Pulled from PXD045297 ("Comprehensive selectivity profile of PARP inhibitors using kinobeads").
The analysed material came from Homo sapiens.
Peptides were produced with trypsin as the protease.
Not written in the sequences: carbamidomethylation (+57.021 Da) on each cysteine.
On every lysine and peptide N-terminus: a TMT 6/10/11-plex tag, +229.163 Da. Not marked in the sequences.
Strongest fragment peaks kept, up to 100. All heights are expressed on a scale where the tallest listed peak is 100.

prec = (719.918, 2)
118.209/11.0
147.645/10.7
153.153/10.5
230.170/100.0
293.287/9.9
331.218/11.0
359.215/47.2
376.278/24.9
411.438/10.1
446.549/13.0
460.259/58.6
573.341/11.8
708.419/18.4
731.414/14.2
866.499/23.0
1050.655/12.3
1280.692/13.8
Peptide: ETIGTGGFAK
Match probability: 99%
Modifications: only the fixed ones; Matched intensity: 77%; Taxon: Homo sapiens; Cleavage: one end was not made by the enzyme; Stretches of unproven order: G4-T5, G6-A9
Fragment matches:
376.278 y1
708.419 y5
866.499 y7
359.215 b1
460.259 b2
573.341 b3
731.414 b5
331.218 a1
230.170 cleaved tag